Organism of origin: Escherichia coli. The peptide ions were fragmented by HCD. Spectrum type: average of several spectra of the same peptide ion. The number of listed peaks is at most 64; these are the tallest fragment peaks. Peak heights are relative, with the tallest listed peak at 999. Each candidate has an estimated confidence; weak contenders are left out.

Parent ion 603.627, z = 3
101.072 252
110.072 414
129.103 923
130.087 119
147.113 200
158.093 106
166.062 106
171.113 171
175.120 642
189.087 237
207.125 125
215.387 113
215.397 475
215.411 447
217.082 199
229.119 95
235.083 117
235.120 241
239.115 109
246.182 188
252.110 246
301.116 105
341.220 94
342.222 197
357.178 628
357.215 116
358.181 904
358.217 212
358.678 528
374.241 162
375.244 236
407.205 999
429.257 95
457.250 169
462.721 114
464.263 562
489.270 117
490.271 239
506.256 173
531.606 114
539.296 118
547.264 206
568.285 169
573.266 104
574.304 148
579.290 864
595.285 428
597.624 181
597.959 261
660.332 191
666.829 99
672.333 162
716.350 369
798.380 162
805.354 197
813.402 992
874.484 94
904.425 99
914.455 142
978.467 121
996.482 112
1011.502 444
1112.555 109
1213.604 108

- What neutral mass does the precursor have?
  1807.859 Da, found by subtracting 1.00728 from the m/z and multiplying the difference by 3.

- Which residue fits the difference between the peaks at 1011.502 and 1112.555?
  gap=101.053; residue=threonine (T); residue mass=101.048

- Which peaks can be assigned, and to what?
  175.12 y(1) +R, 464.26 y(4) +AAF, 579.29 y(5) +D, 716.35 y(6) +H, 358.68 y(6)++, 813.40 y(7) +P, 407.21 y(7)++, 914.46 y(8) +T, 1011.50 y(9) +P, 506.26 y(9)++, 1112.56 y(10) +T, 1213.60 y(11) +T, 531.61 y(14)+++ +KNH, 217.08 b(2) +SE, 798.38 b(7), 996.48 b(9) +PT, 547.26 b(10)++ +P, 158.09 y(1)-NH3, 666.83 y(12)-H2O++, 978.47 b(9)-H2O, 189.09 a(2), 597.62 precursor-H2O+++, 597.96 precursor-NH3+++, 207.13 internal PH-CO, 235.12 internal PH, 239.12 internal HT, 252.11 internal NH, 110.07 imm. H

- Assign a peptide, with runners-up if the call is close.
  SEKNHTTPTPHDAAFR (0.99)